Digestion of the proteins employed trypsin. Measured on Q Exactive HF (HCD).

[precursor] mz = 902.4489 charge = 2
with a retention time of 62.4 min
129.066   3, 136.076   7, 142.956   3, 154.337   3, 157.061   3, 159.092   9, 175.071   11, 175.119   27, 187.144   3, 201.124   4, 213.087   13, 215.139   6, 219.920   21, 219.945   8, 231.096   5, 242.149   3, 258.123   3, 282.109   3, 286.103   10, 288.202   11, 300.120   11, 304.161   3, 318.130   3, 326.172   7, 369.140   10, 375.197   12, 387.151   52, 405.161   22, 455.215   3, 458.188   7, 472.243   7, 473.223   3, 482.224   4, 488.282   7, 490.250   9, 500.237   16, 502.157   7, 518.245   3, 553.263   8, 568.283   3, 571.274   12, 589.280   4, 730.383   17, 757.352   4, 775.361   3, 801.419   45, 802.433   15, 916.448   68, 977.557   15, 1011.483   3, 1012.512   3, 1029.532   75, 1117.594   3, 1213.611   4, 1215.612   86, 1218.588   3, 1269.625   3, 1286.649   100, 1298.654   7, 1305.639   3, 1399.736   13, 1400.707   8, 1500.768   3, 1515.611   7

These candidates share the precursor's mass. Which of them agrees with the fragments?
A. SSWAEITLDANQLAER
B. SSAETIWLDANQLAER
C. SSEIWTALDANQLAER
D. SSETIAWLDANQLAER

Best fit: D
Matching b and y ions: 10 for A, 12 for B, 11 for C and 17 for D.

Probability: 99%
Annotated peaks:
157.061 b2-H2O
159.092 imm. W
175.071 b2
175.119 y1
187.144 internal TI-CO
213.087 internal ET-H2O
215.139 internal TI
231.096 internal ET
242.149 internal QL
258.123 internal AW
286.103 b3-H2O
300.120 internal SET-H2O
304.161 y2
318.130 internal SET
375.197 y3
387.151 b4-H2O
405.161 b4
488.282 y4
490.250 a5
500.237 b5-H2O
518.245 b5
571.274 b6-H2O
589.280 b6
730.383 y6
757.352 b7-H2O
775.361 b7
801.419 y7
916.448 y8
1012.512 y9-NH3
1029.532 y9
1215.612 y10
1269.625 y11-NH3
1286.649 y11
1399.736 y12
1500.768 y13